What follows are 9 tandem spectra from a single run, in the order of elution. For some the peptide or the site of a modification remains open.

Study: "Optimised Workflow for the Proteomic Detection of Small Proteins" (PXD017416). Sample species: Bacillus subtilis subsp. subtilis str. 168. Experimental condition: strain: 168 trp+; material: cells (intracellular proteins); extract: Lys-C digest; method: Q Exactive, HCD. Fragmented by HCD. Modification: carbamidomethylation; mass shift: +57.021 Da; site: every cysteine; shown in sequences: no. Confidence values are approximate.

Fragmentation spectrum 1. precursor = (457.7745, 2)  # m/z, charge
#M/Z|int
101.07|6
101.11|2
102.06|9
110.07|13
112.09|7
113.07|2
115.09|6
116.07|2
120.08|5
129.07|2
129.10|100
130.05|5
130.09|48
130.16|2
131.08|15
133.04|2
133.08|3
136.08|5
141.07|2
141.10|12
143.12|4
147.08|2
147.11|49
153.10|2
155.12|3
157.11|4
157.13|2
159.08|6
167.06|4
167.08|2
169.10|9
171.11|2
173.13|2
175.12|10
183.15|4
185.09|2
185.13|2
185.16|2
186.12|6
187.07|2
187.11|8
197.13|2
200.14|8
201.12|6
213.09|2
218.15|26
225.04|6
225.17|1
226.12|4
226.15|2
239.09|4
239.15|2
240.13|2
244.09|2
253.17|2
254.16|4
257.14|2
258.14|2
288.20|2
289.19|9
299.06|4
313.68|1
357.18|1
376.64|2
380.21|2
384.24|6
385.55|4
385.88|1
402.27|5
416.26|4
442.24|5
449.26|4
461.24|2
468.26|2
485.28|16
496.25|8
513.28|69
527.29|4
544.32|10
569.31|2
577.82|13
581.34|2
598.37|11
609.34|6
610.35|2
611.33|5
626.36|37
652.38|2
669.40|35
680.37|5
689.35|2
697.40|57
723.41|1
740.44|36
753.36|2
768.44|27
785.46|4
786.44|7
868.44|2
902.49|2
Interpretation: RINELAAK
P(correct): 98%
Next best: -
Peak annotations:
m/z 101.11: imm(K)
m/z 102.06: imm(E)
m/z 112.09: imm(R-NH3)
m/z 129.10: y1-H2O
m/z 130.09: y1-NH3
m/z 147.11: y1
m/z 157.13: int(LA-CO)
m/z 185.13: int(LA)
m/z 200.14: y2-H2O
m/z 201.12: y2-NH3
m/z 218.15: y2
m/z 244.09: int(NE)
m/z 253.17: b2-NH3
m/z 257.14: b4 2+
m/z 289.19: y3
m/z 313.68: b5 2+
m/z 357.18: int(INE)
m/z 384.24: b3
m/z 402.27: y4
m/z 449.26: p-NH3 2+
m/z 485.28: a4
m/z 496.25: b4-NH3
m/z 513.28: b4
m/z 598.37: a5
m/z 609.34: b5-NH3
m/z 626.36: b5
m/z 669.40: a6
m/z 680.37: b6-NH3
m/z 697.40: b6
m/z 740.44: a7
m/z 768.44: b7

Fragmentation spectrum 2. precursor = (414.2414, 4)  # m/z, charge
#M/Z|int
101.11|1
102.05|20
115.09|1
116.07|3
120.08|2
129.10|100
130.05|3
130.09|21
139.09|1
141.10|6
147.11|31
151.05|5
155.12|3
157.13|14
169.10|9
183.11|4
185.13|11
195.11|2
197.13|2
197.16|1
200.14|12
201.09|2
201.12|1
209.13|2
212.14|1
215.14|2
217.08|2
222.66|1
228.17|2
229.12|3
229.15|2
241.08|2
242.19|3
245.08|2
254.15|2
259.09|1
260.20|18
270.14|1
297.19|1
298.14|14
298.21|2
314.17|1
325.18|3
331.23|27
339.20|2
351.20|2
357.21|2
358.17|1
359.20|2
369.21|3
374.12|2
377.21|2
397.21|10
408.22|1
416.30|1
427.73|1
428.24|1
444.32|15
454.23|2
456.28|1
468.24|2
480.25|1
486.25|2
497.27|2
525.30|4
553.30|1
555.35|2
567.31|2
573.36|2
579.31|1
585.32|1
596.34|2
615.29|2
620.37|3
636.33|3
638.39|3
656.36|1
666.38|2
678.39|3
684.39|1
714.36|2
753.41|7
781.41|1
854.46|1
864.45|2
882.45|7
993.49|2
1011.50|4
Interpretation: AKPAEVKIDEELALK
P(correct): 99%
Next best: -
Peak annotations:
m/z 101.11: imm(K)
m/z 102.05: imm(E)
m/z 129.10: y1-H2O
m/z 130.09: y1-NH3
m/z 147.11: y1
m/z 183.11: b2-NH3
m/z 200.14: b2
m/z 222.66: y4 2+
m/z 242.19: y2-H2O
m/z 260.20: y2
m/z 297.19: b3
m/z 298.14: int(PAE)
m/z 298.21: int(LAL)
m/z 314.17: int(ELA)
m/z 331.23: y3
m/z 339.20: int(EVK-H2O)
m/z 351.20: b4-NH3
m/z 357.21: int(EVK)
m/z 374.12: int(DEE)
m/z 397.21: int(PAEV)
m/z 444.32: y4
m/z 456.28: int(VKID)
m/z 480.25: b5-NH3
m/z 486.25: int(KIDE)
m/z 497.27: b5
m/z 525.30: int(PAEVK)
m/z 555.35: y5-H2O
m/z 573.36: y5
m/z 579.31: b6-NH3
m/z 596.34: b6
m/z 638.39: int(PAEVKI)
m/z 684.39: y6-H2O

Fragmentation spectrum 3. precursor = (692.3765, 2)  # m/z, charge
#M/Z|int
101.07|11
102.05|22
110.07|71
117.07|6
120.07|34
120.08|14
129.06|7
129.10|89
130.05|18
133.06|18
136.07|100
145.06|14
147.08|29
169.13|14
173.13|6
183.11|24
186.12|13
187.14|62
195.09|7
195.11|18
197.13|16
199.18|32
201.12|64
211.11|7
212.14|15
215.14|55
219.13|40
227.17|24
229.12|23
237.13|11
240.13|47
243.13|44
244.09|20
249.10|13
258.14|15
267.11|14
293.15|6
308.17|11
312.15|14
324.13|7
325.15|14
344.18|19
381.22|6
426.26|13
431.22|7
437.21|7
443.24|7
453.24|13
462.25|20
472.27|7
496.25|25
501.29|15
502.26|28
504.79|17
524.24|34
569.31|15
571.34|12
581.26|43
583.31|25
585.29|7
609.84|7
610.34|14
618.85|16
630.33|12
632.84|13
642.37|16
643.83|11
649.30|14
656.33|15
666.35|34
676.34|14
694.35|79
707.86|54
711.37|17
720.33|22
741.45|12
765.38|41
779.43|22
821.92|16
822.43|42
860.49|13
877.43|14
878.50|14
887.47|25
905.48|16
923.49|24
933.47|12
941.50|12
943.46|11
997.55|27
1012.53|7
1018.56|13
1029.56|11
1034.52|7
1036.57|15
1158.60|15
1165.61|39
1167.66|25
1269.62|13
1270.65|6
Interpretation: GSIEHGLKTLEVT
P(correct): 99%
Next best: -
Peak annotations:
m/z 102.05: y1-H2O
m/z 110.07: imm(H)
m/z 117.07: a2
m/z 120.07: y1
m/z 145.06: b2
m/z 201.12: y2-H2O
m/z 219.13: y2
m/z 240.13: b3-H2O
m/z 258.14: b3
m/z 308.17: int(HGL)
m/z 324.13: int(EHG)
m/z 437.21: int(IEHG)
m/z 443.24: y4-H2O
m/z 453.24: b9-H2O 2+
m/z 462.25: b9 2+
m/z 472.27: int(KTLE)
m/z 496.25: a5
m/z 524.24: b5
m/z 581.26: b6
m/z 583.31: b11 2+
m/z 632.84: b12 2+
m/z 666.35: a7
m/z 676.34: b7-H2O
m/z 694.35: b7
m/z 822.43: b8
m/z 860.49: y8
m/z 905.48: b9-H2O
m/z 923.49: b9
m/z 997.55: y9
m/z 1018.56: b10-H2O
m/z 1036.57: b10
m/z 1165.61: b11

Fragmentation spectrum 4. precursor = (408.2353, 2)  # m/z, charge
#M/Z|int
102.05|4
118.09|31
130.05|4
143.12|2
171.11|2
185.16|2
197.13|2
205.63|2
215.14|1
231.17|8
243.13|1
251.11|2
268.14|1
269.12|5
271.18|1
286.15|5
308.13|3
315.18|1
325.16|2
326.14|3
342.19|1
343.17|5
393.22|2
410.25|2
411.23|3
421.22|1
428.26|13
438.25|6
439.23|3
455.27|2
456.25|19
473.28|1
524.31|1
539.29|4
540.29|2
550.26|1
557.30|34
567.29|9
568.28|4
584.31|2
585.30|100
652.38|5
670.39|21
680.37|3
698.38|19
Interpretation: ERIDAIV
P(correct): 80%
Next best: -
Peak annotations:
m/z 102.05: a1
m/z 118.09: y1
m/z 231.17: y2
m/z 268.14: b2-H2O
m/z 269.12: b2-NH3
m/z 286.15: b2
m/z 456.25: int(RIDA)
m/z 557.30: a5
m/z 567.29: b5-H2O
m/z 585.30: b5
m/z 670.39: a6
m/z 680.37: b6-H2O
m/z 698.38: b6

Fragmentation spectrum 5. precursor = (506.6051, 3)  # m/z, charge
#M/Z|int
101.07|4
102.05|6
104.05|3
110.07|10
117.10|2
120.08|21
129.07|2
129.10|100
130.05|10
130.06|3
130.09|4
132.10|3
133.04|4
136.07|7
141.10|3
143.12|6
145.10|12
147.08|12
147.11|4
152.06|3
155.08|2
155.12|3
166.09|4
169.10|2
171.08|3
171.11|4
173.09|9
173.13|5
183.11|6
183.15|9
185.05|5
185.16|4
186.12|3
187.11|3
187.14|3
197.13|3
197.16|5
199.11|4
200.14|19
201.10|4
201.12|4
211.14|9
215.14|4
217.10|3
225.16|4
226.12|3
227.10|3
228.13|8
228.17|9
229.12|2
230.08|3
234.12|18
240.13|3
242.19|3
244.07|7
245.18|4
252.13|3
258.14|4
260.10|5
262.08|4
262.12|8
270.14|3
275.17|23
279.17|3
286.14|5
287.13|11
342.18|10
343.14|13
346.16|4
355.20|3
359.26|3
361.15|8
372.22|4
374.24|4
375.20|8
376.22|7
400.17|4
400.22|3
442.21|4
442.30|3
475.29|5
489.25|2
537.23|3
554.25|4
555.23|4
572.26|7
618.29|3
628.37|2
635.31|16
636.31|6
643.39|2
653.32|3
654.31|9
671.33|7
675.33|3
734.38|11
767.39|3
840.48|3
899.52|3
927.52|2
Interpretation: TANIGDVIVCTVKQ
P(correct): 99%
Next best: -
Peak annotations:
m/z 101.07: imm(Q)
m/z 129.07: y1-H2O
m/z 130.05: y1-NH3
m/z 133.04: imm(C(cam))
m/z 145.10: a2
m/z 147.08: y1
m/z 155.08: b2-H2O
m/z 173.09: b2
m/z 258.14: y2-NH3
m/z 275.17: y2
m/z 286.14: int(IGD)
m/z 287.13: b3
m/z 343.14: int(VCT-H2O)
m/z 361.15: int(VCT)
m/z 372.22: a4
m/z 374.24: y3
m/z 400.22: b4
m/z 475.29: y4
m/z 554.25: b6-H2O
m/z 555.23: b6-NH3
m/z 572.26: b6
m/z 618.29: y5-NH3
m/z 635.31: y5
m/z 653.32: b7-H2O
m/z 654.31: b7-NH3
m/z 671.33: b7
m/z 734.38: y6
m/z 767.39: b8-NH3

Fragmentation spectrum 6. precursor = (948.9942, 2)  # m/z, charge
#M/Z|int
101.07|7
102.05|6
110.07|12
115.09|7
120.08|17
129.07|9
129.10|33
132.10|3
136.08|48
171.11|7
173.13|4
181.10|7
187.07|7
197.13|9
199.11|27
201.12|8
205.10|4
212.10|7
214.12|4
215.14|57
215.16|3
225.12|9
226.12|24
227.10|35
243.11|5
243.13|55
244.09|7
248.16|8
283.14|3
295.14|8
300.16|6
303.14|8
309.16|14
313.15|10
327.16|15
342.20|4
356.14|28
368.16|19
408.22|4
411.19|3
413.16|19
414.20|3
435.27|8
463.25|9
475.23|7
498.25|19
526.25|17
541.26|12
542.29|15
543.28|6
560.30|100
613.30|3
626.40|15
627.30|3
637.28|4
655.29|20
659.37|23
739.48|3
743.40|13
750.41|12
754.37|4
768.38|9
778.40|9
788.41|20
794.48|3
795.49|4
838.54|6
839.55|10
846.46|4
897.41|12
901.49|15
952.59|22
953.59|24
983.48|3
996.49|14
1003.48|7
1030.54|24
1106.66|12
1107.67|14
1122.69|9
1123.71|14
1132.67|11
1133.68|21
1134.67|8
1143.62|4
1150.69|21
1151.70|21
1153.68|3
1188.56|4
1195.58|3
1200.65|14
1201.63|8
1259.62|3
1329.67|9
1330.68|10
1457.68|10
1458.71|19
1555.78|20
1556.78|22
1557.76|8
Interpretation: EIVPEEGIEIEVPSQTK
P(correct): 99%
Next best: -
Peak annotations:
m/z 101.07: imm(Q)
m/z 102.05: a1
m/z 129.10: y1-H2O
m/z 215.14: a2
m/z 225.12: b2-H2O
m/z 243.13: b2
m/z 248.16: y2
m/z 295.14: int(PSQ-H2O)
m/z 300.16: int(EGI)
m/z 313.15: int(PSQ)
m/z 342.20: b3
m/z 356.14: int(PEE)
m/z 413.16: int(PEEG)
m/z 414.20: int(PSQT)
m/z 463.25: y4
m/z 526.25: int(PEEGI)
m/z 542.29: y5-H2O
m/z 543.28: y5-NH3
m/z 560.30: y5
m/z 655.29: int(PEEGIE)
m/z 659.37: y6
m/z 754.37: b7
m/z 778.40: y14 2+
m/z 788.41: y7
m/z 901.49: y8
m/z 996.49: b9
m/z 1030.54: y9
m/z 1143.62: y10
m/z 1200.65: y11
m/z 1329.67: y12
m/z 1330.68: y12 13C
m/z 1458.71: y13
m/z 1555.78: y14
m/z 1556.78: y14 13C

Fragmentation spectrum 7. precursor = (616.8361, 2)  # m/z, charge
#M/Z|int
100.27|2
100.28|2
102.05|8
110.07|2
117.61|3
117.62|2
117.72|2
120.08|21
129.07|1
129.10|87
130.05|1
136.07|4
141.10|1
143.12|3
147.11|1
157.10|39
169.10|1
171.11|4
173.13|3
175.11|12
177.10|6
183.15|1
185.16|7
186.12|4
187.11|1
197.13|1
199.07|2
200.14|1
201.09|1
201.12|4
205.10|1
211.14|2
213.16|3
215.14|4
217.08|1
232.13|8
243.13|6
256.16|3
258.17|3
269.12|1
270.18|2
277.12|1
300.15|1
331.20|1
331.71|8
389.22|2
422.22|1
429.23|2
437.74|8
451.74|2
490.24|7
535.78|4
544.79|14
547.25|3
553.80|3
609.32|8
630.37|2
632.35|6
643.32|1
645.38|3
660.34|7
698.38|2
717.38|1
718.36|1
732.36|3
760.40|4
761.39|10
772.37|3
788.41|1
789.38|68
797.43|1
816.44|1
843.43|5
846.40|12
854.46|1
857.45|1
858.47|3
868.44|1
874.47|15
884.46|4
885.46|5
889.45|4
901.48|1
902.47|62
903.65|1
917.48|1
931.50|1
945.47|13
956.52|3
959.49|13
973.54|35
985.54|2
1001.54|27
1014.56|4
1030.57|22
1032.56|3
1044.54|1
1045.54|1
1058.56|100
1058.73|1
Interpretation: GFERGLELVGVG
P(correct): 99%
Next best: -
Peak annotations:
m/z 102.05: imm(E)
m/z 120.08: imm(F)
m/z 143.12: int(GL-CO)
m/z 157.10: y2-H2O
m/z 171.11: int(GL)
m/z 175.11: y2
m/z 177.10: a2
m/z 185.16: int(LV-CO)
m/z 205.10: b2
m/z 213.16: int(LV)
m/z 215.14: int(LE-CO)
m/z 232.13: y3
m/z 243.13: int(LE)
m/z 256.16: int(VGV)
m/z 270.18: int(LVG)
m/z 277.12: int(FE)
m/z 300.15: int(GLE)
m/z 331.20: y4
m/z 451.74: b8 2+
m/z 490.24: b4
m/z 632.35: a6
m/z 643.32: b6-NH3
m/z 660.34: b6
m/z 761.39: a7
m/z 789.38: b7
m/z 874.47: a8
m/z 884.46: b8-H2O
m/z 902.47: b8
m/z 973.54: a9
m/z 1001.54: b9
m/z 1030.57: a10
m/z 1058.56: b10

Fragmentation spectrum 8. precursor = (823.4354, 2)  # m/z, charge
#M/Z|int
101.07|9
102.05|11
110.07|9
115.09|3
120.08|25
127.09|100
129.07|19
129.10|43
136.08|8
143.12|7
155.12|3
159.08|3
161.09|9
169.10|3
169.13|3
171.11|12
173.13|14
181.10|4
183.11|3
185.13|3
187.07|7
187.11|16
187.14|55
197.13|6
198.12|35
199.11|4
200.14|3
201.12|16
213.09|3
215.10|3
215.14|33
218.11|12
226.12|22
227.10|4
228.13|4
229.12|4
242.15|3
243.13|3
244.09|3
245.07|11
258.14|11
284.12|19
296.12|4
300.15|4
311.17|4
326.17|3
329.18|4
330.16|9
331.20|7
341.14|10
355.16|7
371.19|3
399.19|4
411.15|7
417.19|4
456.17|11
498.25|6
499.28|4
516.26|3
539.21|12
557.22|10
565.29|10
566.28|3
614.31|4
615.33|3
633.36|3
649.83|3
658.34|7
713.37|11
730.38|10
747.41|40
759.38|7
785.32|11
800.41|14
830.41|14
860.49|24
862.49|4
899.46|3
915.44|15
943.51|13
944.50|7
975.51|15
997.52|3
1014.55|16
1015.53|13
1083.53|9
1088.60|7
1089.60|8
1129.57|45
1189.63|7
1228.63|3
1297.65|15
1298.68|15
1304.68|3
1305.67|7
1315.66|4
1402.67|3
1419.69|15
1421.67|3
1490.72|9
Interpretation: TLDSVKDALADVSIGAA
P(correct): 99%
Next best: -
Peak annotations:
m/z 161.09: y2
m/z 187.14: a2
m/z 197.13: b2-H2O
m/z 215.14: b2
m/z 218.11: y3
m/z 242.15: int(IGA)
m/z 258.14: int(SIG)
m/z 300.15: int(DAL)
m/z 329.18: int(SIGA)
m/z 330.16: b3
m/z 331.20: y4
m/z 371.19: int(DALA)
m/z 399.19: b4-H2O
m/z 417.19: b4
m/z 498.25: b5-H2O
m/z 499.28: y6-H2O
m/z 516.26: b5
m/z 565.29: b11 2+
m/z 614.31: y7-H2O
m/z 615.33: y13 2+
m/z 649.83: b13-NH3 2+
m/z 658.34: b13 2+
m/z 759.38: b7
m/z 830.41: b8
m/z 943.51: b9
m/z 997.52: b10-NH3
m/z 1014.55: b10
m/z 1129.57: b11
m/z 1228.63: b12
m/z 1297.65: b13-H2O
m/z 1298.68: y14-H2O
m/z 1315.66: b13

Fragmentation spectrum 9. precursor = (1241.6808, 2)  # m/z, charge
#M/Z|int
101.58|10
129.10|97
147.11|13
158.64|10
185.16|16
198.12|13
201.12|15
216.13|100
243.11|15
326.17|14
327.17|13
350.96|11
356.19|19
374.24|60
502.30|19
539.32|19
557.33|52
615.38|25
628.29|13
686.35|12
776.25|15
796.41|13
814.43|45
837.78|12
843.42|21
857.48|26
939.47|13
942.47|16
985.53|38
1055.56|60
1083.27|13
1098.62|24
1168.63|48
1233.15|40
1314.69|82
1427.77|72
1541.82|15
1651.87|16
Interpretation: VLSKEGAEQIISEIQNQLQNLK
P(correct): 99%
Next best: -
Peak annotations:
m/z 129.10: y1-H2O
m/z 147.11: y1
m/z 185.16: a2
m/z 198.12: int(SK-H2O)
m/z 201.12: int(LS)
m/z 216.13: int(SK)
m/z 243.11: int(QN)
m/z 356.19: int(IQN)
m/z 374.24: y3
m/z 502.30: y4
m/z 539.32: b5-H2O
m/z 557.33: b5
m/z 615.38: y5
m/z 796.41: b8-H2O
m/z 814.43: b8
m/z 857.48: y7
m/z 942.47: b9
m/z 985.53: y8
m/z 1055.56: b10
m/z 1098.62: y9
m/z 1168.63: b21 2+
m/z 1233.15: p-NH3 2+
m/z 1314.69: y11
m/z 1427.77: y12
m/z 1651.87: y14-NH3